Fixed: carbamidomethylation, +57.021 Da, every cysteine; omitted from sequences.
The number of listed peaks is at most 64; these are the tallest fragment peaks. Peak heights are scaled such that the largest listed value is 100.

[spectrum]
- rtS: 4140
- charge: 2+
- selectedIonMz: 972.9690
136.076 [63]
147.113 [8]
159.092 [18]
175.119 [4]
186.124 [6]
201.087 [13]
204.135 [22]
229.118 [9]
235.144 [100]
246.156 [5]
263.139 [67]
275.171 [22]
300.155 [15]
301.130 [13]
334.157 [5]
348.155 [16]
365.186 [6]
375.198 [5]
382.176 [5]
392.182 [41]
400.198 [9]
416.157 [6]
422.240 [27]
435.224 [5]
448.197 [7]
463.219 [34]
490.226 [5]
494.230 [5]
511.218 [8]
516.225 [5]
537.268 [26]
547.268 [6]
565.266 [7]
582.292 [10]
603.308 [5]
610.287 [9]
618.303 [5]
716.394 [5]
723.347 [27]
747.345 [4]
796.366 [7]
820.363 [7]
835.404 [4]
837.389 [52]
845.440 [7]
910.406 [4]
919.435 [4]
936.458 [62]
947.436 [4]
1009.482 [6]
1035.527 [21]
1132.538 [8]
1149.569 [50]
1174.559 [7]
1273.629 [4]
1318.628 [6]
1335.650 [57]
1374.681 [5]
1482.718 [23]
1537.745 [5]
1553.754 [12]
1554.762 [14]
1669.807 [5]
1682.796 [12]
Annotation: 147.113: y1 | 204.135: y2 | 275.171: y3 | 422.240: y4 | 537.268: y5 | 723.347: y6 | 837.389: y7 | 936.458: y8 | 1035.527: y9 | 1149.569: y10 | 1335.650: y11 | 1482.718: y12 | 1553.754: y13 | 1682.796: y14 | 263.139: b2 | 392.182: b3 | 463.219: b4 | 610.287: b5 | 796.366: b6 | 910.406: b7 | 1009.482: b8 | 186.124: y2-H2O | 820.363: y7-NH3 | 919.435: y8-NH3 | 1132.538: y10-NH3 | 1318.628: y11-NH3 | 235.144: a2 | 435.224: a4 | 582.292: a5 | 201.087: int(EA) | 229.118: int(VE) | 300.155: int(VEA) | 301.130: int(WN) | 334.157: int(FW) | 348.155: int(EAF) | 400.198: int(WNV) | 416.157: int(NWD) | 448.197: int(FWN) | 547.268: int(FWNV) | 136.076: immonium Y | 159.092: immonium W | 1554.762: y13+i
What it could be:
* YVEAFWNVVNWDFAGK	0.99
Modified residues: none; Molecular formula: C95H125N21O24; Precursor mass error: +1.4 ppm; Matched intensity: 89%; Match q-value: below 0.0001; Source protein: Superoxide dismutase (sodA, Q0KE13); Taxon: Cupriavidus necator; Precursor neutral mass: 1943.923 Da

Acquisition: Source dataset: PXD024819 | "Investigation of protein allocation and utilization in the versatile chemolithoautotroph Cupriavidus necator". Species: Cupriavidus necator H16. Sample conditions: strain: H16 (DSM 428); genome: GCA_000009285.2; material: whole cells; setting: chemostat steady state; medium: minimal medium, ammonium limitation (fructose carbon source); dilution rate: 0.25 per hour. Digestion: trypsin. These are HCD spectra acquired on Q Exactive HF.